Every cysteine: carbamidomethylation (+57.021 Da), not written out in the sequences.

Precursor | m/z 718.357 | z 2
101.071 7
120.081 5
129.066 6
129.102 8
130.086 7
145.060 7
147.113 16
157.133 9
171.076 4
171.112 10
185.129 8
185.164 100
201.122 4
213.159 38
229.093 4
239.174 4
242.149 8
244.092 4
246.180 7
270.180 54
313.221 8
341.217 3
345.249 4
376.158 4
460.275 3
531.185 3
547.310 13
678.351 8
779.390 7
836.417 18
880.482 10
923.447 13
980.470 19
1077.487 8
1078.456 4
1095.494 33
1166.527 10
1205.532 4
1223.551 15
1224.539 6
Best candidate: VLGAN[Deamidated]GSGTMSDVVK, firm
Mods: deamidation on N5; Intensity explained: 88%; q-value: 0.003; From protein: Proteinase B (DASC09_062300, A0AAV5QW03); Measured neutral mass: 1434.699 Da; Order taken from the database: V1-L2
Peak assignments: {"185.164": "a2", "270.180": "b3", "213.159": "b2", "1095.494": "y11", "980.470": "y10", "836.417": "y8", "147.113": "y1", "1223.551": "y13", "547.310": "y5", "923.447": "y9", "171.112": "internal-LG", "1166.527": "y12", "1077.487": "y11-H2O", "313.221": "a4", "129.102": "y1-H2O", "242.149": "internal-LGA", "678.351": "y6", "246.180": "y2", "145.060": "internal-GS", "130.086": "y1-NH3", "101.071": "internal-GA-CO", "779.390": "y7", "129.066": "internal-GA", "345.249": "y3", "244.092": "internal-GAN[Deamidated]", "1205.532": "y13-H2O", "460.275": "y4", "341.217": "b4"}

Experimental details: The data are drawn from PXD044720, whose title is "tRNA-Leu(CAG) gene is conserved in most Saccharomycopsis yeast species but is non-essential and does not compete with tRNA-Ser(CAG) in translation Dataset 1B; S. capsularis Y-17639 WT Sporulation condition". Origin (species): Saccharomycopsis capsularis. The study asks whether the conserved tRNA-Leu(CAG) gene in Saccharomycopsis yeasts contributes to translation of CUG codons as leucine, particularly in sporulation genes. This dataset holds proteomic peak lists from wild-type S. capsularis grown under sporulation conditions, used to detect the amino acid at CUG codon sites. Conditions of this sample: strain: Y-17639; genotype: wild type; material: cells; medium: YM agar; time: 24 days; condition: sporulation. Proteolytic enzyme: trypsin. MS/MS acquired on Q Exactive. Note that fragments of known charge are reported as if singly charged.